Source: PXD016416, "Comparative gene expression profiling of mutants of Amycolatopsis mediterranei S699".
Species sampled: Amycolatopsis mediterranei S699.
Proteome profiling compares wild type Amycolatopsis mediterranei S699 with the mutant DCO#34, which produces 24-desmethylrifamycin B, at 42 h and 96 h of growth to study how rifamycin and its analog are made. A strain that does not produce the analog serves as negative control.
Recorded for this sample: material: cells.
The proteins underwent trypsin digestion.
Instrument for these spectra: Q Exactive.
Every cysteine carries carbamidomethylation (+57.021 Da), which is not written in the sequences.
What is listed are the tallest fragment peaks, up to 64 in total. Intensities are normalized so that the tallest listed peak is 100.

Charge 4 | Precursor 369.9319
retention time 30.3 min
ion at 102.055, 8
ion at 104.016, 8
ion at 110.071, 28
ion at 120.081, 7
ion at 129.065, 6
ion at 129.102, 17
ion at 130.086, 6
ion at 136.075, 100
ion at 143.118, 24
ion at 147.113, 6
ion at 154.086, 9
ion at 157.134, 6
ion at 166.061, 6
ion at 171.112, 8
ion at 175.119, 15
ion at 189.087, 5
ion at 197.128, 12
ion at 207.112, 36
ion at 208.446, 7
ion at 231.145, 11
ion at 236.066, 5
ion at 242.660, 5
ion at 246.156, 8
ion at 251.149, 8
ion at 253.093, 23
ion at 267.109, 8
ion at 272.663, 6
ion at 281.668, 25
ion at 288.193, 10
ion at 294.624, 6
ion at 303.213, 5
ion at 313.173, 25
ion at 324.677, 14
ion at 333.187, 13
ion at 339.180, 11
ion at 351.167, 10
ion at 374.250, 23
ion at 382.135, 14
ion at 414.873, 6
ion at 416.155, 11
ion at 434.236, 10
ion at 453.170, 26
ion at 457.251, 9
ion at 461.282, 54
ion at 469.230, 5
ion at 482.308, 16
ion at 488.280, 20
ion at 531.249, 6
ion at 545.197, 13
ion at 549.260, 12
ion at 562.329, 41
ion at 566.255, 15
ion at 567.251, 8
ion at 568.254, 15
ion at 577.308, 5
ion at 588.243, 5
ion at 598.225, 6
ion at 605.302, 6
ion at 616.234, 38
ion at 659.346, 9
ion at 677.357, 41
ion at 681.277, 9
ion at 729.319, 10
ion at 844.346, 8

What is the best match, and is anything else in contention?
AYDHEAIDTSARK
Probability: 99%

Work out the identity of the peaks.
y1 at 147.113, y2 at 303.213, y3 at 374.250, y4 at 461.282, y4(2+) at 231.145, y5 at 562.329, y5(2+) at 281.668, y6 at 677.357, y6(2+) at 339.180, y11(3+) at 414.873, y12(3+) at 469.230, b5 at 616.234, y1-H2O at 129.102, y1-NH3 at 130.086, y5-H2O(2+) at 272.663, y6-H2O at 659.346, b5-H2O at 598.225, a2 at 207.112, a5 at 588.243, int(TS) at 189.087, int(DH) at 253.093, int(HE) at 267.109, int(DHE) at 382.135, int(YDH) at 416.155, int(DHEA) at 453.170, int(YDHE) at 545.197, Imm-E at 102.055, Imm-H at 110.071, Imm-Y at 136.075

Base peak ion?
The ion at m/z 136.075 is Imm-Y, corresponding to the immonium ion of tyrosine.

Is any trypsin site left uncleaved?
Yes, 1: after R12.